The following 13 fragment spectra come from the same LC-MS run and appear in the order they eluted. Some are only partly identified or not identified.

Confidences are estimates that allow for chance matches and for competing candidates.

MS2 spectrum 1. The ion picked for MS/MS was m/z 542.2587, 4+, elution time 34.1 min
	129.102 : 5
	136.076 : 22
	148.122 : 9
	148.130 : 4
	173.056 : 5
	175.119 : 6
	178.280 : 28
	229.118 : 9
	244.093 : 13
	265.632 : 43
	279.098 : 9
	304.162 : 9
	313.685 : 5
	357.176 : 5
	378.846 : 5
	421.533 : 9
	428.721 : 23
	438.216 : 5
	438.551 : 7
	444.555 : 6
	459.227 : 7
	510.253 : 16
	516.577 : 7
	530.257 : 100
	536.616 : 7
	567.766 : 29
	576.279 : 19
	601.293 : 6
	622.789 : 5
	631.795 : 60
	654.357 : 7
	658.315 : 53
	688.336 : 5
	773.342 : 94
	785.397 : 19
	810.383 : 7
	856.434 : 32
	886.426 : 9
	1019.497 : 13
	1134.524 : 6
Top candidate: unidentified

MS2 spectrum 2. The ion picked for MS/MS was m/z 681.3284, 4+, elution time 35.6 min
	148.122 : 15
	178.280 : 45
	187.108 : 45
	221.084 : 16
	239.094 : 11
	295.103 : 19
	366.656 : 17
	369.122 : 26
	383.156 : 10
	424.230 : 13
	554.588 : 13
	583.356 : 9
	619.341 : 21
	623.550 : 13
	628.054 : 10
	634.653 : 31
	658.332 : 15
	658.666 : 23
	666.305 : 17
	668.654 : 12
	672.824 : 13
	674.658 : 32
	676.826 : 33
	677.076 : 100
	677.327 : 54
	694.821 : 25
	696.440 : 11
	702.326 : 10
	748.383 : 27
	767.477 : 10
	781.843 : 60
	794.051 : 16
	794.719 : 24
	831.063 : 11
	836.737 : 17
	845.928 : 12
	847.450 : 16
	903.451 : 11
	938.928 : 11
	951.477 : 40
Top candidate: no peptide assigned

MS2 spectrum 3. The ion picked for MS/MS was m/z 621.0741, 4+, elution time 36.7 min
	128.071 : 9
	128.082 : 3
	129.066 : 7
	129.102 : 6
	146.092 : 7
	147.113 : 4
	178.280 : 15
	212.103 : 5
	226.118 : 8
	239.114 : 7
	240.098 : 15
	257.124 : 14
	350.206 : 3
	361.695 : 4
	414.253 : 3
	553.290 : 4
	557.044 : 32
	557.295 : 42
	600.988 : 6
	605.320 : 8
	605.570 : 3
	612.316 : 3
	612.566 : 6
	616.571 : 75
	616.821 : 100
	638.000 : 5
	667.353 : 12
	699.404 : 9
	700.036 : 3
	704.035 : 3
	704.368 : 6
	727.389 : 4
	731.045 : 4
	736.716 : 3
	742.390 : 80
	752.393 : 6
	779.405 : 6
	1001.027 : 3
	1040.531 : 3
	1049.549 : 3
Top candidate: unidentified

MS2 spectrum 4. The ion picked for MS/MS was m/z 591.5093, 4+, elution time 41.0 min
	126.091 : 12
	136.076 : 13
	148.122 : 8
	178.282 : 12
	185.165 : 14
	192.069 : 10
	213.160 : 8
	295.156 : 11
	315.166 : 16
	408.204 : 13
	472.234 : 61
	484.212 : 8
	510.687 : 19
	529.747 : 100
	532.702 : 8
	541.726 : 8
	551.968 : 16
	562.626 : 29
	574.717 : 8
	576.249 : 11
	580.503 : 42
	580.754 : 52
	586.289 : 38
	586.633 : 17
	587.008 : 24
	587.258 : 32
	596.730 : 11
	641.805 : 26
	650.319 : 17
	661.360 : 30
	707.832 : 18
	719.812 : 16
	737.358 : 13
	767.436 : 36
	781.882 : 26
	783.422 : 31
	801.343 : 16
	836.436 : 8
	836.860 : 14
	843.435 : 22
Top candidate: no reliable match

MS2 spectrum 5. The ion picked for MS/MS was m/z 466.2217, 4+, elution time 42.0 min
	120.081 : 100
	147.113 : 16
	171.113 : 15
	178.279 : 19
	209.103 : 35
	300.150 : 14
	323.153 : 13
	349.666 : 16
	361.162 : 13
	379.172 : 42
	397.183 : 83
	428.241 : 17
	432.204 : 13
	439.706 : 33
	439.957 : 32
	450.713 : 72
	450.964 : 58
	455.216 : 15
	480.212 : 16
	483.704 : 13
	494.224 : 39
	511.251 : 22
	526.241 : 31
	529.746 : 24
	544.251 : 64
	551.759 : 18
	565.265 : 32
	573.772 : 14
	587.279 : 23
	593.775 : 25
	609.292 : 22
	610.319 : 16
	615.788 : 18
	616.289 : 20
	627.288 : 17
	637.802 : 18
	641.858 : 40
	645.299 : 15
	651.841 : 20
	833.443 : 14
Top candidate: unknown

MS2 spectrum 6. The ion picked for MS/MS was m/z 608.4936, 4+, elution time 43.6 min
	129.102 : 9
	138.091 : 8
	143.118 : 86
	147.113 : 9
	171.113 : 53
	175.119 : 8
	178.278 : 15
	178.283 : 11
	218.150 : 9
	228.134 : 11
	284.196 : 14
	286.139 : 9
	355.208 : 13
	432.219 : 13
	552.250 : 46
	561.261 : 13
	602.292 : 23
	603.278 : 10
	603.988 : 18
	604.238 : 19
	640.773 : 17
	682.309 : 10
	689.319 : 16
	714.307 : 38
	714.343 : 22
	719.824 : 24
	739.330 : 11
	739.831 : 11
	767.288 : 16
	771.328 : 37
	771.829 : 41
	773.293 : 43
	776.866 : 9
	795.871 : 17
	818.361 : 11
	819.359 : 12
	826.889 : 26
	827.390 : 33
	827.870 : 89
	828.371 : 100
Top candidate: unknown

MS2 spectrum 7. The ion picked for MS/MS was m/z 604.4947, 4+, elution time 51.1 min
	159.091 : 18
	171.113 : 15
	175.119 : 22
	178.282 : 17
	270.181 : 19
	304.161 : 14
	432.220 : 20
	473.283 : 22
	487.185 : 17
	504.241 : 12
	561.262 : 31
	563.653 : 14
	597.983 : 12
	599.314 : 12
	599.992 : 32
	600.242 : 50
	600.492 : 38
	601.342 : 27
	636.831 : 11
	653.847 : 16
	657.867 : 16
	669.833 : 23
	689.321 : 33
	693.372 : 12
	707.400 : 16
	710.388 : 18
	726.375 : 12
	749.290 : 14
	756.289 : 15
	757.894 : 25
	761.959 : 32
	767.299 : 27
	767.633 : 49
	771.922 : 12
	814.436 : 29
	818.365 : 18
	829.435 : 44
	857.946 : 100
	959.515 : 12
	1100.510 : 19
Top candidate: none found

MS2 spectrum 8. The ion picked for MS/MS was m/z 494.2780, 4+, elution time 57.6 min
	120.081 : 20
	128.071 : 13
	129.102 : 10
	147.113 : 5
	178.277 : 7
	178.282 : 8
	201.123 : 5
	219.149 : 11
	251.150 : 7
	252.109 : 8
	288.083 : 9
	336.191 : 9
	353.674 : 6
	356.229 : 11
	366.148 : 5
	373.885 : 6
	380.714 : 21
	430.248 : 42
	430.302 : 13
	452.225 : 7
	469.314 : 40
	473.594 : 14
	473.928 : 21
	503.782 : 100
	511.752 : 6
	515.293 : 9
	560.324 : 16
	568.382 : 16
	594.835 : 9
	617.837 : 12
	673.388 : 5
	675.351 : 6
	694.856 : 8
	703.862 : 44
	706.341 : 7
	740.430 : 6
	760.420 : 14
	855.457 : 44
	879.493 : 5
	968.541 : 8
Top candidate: unassigned

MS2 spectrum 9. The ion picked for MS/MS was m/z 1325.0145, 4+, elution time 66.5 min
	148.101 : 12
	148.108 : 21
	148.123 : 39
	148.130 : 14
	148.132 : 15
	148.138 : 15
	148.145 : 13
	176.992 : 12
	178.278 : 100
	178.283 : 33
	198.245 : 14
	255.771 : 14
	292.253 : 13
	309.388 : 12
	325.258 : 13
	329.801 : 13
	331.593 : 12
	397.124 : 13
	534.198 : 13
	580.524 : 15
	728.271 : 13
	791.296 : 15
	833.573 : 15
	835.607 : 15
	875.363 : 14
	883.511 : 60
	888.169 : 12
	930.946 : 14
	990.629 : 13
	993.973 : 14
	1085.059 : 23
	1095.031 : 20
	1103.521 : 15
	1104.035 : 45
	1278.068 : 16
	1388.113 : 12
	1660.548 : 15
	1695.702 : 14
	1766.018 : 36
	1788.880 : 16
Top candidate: unidentified

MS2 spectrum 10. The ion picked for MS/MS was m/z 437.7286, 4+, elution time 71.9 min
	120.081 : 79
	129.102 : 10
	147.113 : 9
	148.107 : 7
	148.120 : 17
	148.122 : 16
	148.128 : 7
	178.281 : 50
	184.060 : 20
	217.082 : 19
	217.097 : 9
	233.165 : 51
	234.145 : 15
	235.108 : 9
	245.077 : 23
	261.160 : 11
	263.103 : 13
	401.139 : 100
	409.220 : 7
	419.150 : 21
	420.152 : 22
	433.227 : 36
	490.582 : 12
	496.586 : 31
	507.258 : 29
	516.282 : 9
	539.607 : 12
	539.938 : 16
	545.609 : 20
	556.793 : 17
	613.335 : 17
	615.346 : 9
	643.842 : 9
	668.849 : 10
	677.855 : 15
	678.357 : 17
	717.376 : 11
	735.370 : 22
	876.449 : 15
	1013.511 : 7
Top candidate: no reliable match

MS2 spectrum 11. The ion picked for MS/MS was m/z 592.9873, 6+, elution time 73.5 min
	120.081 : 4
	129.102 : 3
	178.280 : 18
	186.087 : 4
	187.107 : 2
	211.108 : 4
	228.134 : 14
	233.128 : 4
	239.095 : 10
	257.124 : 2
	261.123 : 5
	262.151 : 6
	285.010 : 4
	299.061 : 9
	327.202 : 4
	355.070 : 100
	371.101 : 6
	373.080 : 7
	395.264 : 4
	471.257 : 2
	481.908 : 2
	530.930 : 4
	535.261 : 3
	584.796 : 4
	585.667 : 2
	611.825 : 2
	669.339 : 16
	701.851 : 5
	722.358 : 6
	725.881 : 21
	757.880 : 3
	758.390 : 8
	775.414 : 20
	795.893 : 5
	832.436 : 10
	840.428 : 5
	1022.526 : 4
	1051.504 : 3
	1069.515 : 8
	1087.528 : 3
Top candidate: unknown

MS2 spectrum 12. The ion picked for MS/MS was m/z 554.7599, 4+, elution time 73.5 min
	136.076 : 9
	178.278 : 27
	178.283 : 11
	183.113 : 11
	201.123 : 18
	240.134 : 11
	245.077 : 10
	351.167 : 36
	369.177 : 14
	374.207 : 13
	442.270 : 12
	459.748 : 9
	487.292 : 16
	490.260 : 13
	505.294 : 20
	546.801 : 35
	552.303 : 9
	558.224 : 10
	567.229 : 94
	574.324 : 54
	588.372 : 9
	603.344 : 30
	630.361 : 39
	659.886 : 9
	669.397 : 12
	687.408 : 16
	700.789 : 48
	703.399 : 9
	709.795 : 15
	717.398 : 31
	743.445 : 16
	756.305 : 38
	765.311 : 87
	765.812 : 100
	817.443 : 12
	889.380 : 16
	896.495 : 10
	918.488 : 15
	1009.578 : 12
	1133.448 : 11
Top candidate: no confident match

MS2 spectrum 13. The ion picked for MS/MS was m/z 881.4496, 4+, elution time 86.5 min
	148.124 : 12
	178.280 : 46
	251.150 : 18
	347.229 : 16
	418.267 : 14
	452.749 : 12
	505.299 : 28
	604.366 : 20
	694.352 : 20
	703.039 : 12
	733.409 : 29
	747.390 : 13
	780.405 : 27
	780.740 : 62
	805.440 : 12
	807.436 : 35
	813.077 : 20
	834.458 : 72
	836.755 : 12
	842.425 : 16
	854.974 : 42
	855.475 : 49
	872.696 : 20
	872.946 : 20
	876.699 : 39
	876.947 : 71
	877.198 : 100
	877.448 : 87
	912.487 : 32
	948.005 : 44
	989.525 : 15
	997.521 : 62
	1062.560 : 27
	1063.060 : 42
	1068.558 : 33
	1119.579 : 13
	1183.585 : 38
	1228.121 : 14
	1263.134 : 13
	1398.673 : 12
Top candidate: unknown

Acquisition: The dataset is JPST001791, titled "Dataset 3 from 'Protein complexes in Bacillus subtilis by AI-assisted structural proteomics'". Organism(s): Bacillus subtilis subsp. subtilis str. 168. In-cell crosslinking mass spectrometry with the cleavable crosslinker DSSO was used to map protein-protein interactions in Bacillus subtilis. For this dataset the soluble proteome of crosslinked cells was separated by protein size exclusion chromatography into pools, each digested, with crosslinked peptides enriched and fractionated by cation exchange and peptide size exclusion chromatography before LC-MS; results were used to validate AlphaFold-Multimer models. The sample: strain: 168; material: cells, soluble proteome; treatment: in-cell crosslinking with DSSO; extract: crosslinked peptides enriched by cation exchange and size exclusion chromatography. For digestion, trypsin was used. The measurements were made on Orbitrap Fusion Lumos.